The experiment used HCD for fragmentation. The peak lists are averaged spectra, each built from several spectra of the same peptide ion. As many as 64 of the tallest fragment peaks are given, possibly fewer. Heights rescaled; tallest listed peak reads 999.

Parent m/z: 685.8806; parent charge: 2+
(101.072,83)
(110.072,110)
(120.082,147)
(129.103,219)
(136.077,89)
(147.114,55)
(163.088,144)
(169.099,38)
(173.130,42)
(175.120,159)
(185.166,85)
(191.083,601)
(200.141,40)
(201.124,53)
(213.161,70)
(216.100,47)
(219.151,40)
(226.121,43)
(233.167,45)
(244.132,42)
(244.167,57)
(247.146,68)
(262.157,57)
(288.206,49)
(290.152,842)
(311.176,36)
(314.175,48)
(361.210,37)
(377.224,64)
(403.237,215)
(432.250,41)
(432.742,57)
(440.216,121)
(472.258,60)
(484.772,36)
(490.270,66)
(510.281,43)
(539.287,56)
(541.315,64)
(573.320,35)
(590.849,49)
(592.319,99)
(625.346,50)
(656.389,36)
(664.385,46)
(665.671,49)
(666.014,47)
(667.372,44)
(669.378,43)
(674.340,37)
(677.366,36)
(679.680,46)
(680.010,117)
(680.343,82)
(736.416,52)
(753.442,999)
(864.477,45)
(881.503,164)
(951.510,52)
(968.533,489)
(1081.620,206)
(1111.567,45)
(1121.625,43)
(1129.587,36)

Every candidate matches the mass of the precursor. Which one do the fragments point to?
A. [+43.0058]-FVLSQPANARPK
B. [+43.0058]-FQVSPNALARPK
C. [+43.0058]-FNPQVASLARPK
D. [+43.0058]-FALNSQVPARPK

The peptide is [+43.0058]-FVLSQPANARPK (A). For the b and y ions, the match counts are 15 for A, 4 for B, 4 for C and 4 for D.

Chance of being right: 99%
Fragment annotation: 147.114 (y1 +K); 244.167 (y2 +P); 656.389 (y6); 753.442 (y7 +P); 377.224 (y7²⁺); 881.503 (y8 +Q); 968.533 (y9 +S); 484.772 (y9²⁺); 1081.620 (y10 +L); 541.315 (y10²⁺); 590.849 (y11²⁺ +V); 191.083 (b1 +[+43.0058]-F); 290.152 (b2 +V); 403.237 (b3 +L); 490.270 (b4 +S); 129.103 (y1-H2O); 736.416 (y7-NH3); 864.477 (y8-NH3); 432.742 (y8-NH3²⁺); 951.510 (y9-NH3); 472.258 (b4-H2O); 163.088 (a1); 262.157 (a2); 677.366 (parent-NH3²⁺); 169.099 (internal PA); 173.130 (internal LS-CO); 185.166 (internal VL-CO); 201.124 (internal LS); 213.161 (internal VL); 216.100 (internal SQ); 226.121 (internal QP); 510.281 (internal PANAR); 101.072 (Imm-Q); 120.082 (Imm-F)